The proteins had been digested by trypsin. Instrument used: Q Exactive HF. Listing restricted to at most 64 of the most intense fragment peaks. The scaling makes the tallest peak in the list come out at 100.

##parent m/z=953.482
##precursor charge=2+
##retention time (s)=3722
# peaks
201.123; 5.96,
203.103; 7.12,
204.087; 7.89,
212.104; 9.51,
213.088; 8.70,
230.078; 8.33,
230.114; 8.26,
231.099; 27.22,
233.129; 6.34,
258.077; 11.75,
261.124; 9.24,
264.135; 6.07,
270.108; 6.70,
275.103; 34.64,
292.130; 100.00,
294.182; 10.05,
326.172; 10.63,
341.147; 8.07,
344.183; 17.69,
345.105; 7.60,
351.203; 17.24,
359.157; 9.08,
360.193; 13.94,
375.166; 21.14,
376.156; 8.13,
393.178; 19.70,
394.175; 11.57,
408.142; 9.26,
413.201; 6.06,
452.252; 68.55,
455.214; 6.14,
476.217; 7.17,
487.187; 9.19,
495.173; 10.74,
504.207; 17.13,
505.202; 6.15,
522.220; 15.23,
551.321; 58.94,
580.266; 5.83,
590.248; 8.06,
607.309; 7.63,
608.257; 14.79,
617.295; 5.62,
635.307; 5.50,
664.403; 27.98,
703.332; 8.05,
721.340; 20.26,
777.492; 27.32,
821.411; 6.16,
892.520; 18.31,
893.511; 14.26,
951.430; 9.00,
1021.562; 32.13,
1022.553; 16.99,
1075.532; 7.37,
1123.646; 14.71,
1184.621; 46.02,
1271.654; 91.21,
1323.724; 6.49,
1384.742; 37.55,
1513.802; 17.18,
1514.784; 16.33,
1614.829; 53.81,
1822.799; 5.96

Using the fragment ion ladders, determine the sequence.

Precursor: m/z 953.482; charge: 2+; neutral mass: 1904.949 Da.

Stepping through the y ions from the C-terminus, beginning from water plus a proton (19.018):
y2 294.182: +275.164 = a gap, perhaps F + K
y3 351.203: +57.021 = G
y4 452.252: +101.049 = T
y5 551.321: +99.069 = V
y6 664.403: +113.082 = L/I
y7 777.492: +113.089 = L/I
y8 892.520: +115.028 = D
y9 1021.562: +129.042 = E
y10 1184.621: +163.059 = Y
y11 1271.654: +87.033 = S
y12 1384.742: +113.088 = L/I
y14 1614.829: +230.087 = a gap, perhaps E + T
From the final y ion to the full peptide (MH+): 291.13 = a gap, perhaps Q + Y

Here is the b series, read from the N-terminus and starting from a proton (1.007):
b2 292.130: +291.123 = a gap, perhaps Q + Y
b3 393.178: +101.048 = T
b4 522.220: +129.042 = E
b5 635.307: +113.087 = L/I

From these steps alone: [291.123]TELSYEDLLVTG[275.164]. Read L as L or I.

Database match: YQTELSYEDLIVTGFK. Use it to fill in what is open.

291.123: YQ, 291.122 by calculation
275.164: FK, 275.163 by calculation
Whole peptide: calculated 1904.941 Da, measured 1904.949.

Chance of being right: 99%
Explained peaks:
- b2+, 292.130
- y11+, 1271.654
- y4+, 452.252
- y5+, 551.321
- y14+, 1614.829
- y10+, 1184.621
- y12+, 1384.742
- b2-NH3+, 275.103
- y9+, 1021.562
- y6+, 664.403
- y7+, 777.492
- int. TE, 231.099
- b3-H2O+, 375.166
- b3+, 393.178
- y8+, 892.520
- int. TEL, 344.183
- y3+, 351.203
- b4-H2O+, 504.207
- b4+, 522.220
- int. SYED, 495.173
- int. TEL-H2O, 326.172
- y2+, 294.182
- int. QT-H2O, 212.104
- int. YED, 408.142
- int. QTE, 359.157
- int. TE-H2O, 213.088
- int. QT, 230.114
- b3-NH3+, 376.156
- int. QTE-H2O, 341.147
- a5+, 607.309
- int. TE-CO, 203.103
- a2+, 264.135
- int. LS, 201.123
- b5-H2O+, 617.295
- b5+, 635.307